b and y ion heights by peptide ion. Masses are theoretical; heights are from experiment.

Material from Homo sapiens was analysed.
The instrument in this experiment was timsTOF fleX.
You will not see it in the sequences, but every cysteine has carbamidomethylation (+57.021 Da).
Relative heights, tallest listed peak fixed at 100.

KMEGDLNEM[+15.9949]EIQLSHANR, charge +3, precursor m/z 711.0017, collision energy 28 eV
```text
[360.199 64] [y3]
[389.185 84] [b3]
[497.258 65] [y4]
[561.234 15] [b5]
[584.290 72] [y5]
[597.244 100] [b10++]
[607.801 59] [y10++]
[697.374 64] [y6]
[729.344 81] [y12++]
[825.433 45] [y7]
[871.910 78] [y15++]
[917.403 69] [b8]
[936.431 51] [y16++]
[1001.951 9] [y17++]
[1064.439 48] [b9]
```

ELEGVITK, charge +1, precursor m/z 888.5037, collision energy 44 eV
```text
[361.245 84] [y3]
[429.198 49] [b4]
[460.313 48] [y4]
[517.334 87] [y5]
[528.266 95] [b5]
[641.350 100] [b6]
[646.377 78] [y6]
[742.398 60] [b7]
[759.461 46] [y7]
```

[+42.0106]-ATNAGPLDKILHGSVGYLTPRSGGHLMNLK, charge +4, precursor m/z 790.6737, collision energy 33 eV
```text
[378.215 81] [y6++]
[406.726 46] [y7++]
[435.237 72] [y8++]
[457.204 46] [b5]
[554.257 32] [b6]
[568.819 100] [b11++]
[605.330 48] [y11++]
[712.396 98] [y13++]
[755.423 44] [y6]
[782.368 45] [b8]
[812.445 94] [y7]
[869.466 52] [y8]
[1012.528 50] [y19++]
[1209.652 7] [y11]
```

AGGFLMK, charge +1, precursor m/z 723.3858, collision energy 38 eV
```text
[278.153 15] [y2]
[333.156 42] [b4]
[391.237 28] [y3]
[446.240 100] [b5]
[577.280 79] [b6]
[595.327 20] [y5]
[652.349 15] [y6]
```

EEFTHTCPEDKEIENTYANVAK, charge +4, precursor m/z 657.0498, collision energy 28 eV
```text
[333.184 100] [y6++]
[431.261 42] [y4]
[440.730 62] [y8++]
[502.298 64] [y5]
[505.251 91] [y9++]
[644.267 45] [b5]
[665.362 76] [y6]
[687.785 51] [b11++]
[745.315 45] [b6]
[747.875 44] [y13++]
[766.409 9] [y7]
[808.849 53] [b13++]
[860.923 48] [y15++]
[880.452 21] [y8]
[940.938 41] [y16++]
[1122.579 55] [y10]
[1251.622 33] [y11]
```

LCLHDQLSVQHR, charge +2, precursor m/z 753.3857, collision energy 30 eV
```text
[524.265 81] [b4]
[739.421 64] [y6]
[767.350 29] [b6]
[867.480 46] [y7]
[982.506 81] [y8]
[1066.535 95] [b9]
[1194.594 100] [b10]
```

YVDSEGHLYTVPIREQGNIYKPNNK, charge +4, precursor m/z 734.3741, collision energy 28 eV
```text
[378.166 84] [b3]
[472.251 79] [y4]
[651.262 100] [b6]
[763.410 78] [y6]
[788.321 75] [b7]
[835.952 81] [y14++]
[936.010 82] [y16++]
[1017.542 88] [y17++]
[1029.998 100] [b18++]
[1086.540 90] [b19++]
```

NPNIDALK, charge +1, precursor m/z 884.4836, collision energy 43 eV
```text
[439.230 100] [b4]
[446.261 89] [y4]
[554.257 86] [b5]
[559.345 38] [y5]
[625.294 48] [b6]
[673.388 41] [y6]
[738.378 51] [b7]
[770.441 9] [y7]
```

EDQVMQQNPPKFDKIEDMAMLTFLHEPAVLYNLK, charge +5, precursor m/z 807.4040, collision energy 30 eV
```text
[245.077 96] [b2]
[472.204 47] [b4]
[650.387 62] [y5]
[820.493 37] [y7]
[829.469 100] [y14++]
[917.545 95] [y8]
```

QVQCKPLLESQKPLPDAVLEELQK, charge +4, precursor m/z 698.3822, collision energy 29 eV
```text
[275.171 70] [y2]
[380.216 72] [y6++]
[516.224 33] [b4]
[571.309 75] [y10++]
[646.341 62] [y5]
[759.425 55] [y6]
[804.454 87] [y14++]
[912.491 100] [y16++]
[929.530 13] [y8]
[1141.610 91] [y10]
```

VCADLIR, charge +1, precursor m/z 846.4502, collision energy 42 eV
```text
[331.143 99] [b3]
[401.287 82] [y3]
[446.170 23] [b4]
[516.314 44] [y4]
[559.254 100] [b5]
[587.351 71] [y5]
[672.339 9] [b6]
```